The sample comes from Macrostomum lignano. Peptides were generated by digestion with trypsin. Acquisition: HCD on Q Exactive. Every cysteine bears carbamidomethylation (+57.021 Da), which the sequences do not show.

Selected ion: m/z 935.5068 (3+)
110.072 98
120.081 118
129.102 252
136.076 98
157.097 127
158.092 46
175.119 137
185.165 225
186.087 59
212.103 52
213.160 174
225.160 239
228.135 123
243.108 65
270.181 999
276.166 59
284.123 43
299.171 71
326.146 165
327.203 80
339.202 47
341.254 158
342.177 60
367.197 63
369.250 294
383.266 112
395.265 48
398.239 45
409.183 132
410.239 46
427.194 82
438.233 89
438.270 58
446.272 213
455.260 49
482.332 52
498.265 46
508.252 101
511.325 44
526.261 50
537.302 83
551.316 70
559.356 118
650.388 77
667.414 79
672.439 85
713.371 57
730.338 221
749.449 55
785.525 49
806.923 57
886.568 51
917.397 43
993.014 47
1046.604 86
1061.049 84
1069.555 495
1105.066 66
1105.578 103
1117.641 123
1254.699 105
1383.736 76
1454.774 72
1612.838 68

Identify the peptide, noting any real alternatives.
GVLVLNAPGGNTVSAAEHACTLLLGLTR
P(correct): 99%

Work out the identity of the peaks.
[(110.072, "immonium H"), (129.102, "a2"), (157.097, "b2"), (158.092, "y1-NH3"), (175.119, "y1"), (185.165, "int. VL-CO"), (186.087, "int. NA"), (212.103, "int. PGG"), (213.160, "int. VL"), (228.135, "int. LN"), (270.181, "b3"), (276.166, "y2"), (299.171, "int. LNA"), (326.146, "int. PGGN"), (327.203, "int. VLN"), (341.254, "a4"), (369.250, "b4"), (398.239, "int. VLNA"), (409.183, "int. AAEH"), (427.194, "int. PGGNT"), (446.272, "y4"), (482.332, "b5"), (526.261, "int. PGGNTV"), (559.356, "y5"), (650.388, "b7-NH3"), (667.414, "b7"), (672.439, "y6"), (785.525, "y7"), (806.923, "y15(2+)"), (886.568, "y8"), (1046.604, "y9"), (1061.049, "y21-NH3(2+)"), (1069.555, "y21(2+)"), (1105.066, "y22(2+)"), (1117.641, "y10"), (1254.699, "y11"), (1383.736, "y12"), (1454.774, "y13"), (1612.838, "y15")]

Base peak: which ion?
The peak at m/z 270.181 is b3: the first 3 residues (GVL), charge 1+.

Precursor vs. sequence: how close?
The deviation from the calculated m/z of 935.5078 is -1.0 ppm.

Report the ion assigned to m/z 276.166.
m/z 276.166 is labelled y2, which refers to the last 2 residues (TR), charge 1+.

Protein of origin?
D-3-phosphoglycerate dehydrogenase (A0A1I8IMH5), residues 673 to 700 (other genes whose proteins hold it: 2).